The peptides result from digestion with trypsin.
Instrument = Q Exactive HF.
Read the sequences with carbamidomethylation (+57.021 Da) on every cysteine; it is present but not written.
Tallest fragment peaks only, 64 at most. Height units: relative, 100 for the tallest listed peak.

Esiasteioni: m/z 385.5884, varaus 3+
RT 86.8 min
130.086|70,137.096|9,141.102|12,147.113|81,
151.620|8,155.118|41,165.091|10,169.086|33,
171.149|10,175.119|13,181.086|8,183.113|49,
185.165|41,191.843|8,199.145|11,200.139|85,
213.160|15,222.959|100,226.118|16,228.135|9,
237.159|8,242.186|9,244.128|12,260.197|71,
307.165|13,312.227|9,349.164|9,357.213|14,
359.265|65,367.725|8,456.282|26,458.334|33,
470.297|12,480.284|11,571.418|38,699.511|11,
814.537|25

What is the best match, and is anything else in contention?
#1 NLLDKLVVLK | 99%

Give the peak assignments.
y1 (147.113); y2 (260.197); y3 (359.265); y4 (458.334); y5 (571.418); y6 (699.511); y7 (814.537); b2 (228.135); y1-17 (130.086); y2-18 (242.186); a2 (200.139); int. VV-28 (171.149); int. LV-28 (185.165); int. VV (199.145); int. LV (213.160); int. DK (244.128); int. LVV (312.227); int. LDK (357.213); int. DKLV (456.282); int. LLDK (470.297)

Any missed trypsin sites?
1, namely after K5.

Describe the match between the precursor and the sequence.
From the calculated m/z, 385.5884, an error of -0.1 ppm follows.

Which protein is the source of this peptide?
UTP--glucose-1-phosphate uridylyltransferase (KK1_024467, A0A151SFG2), residues 246 to 255; the same sequence is also encoded elsewhere (other genes: 2).

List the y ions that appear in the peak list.
y1, y2, y3, y4, y5, y6 and y7.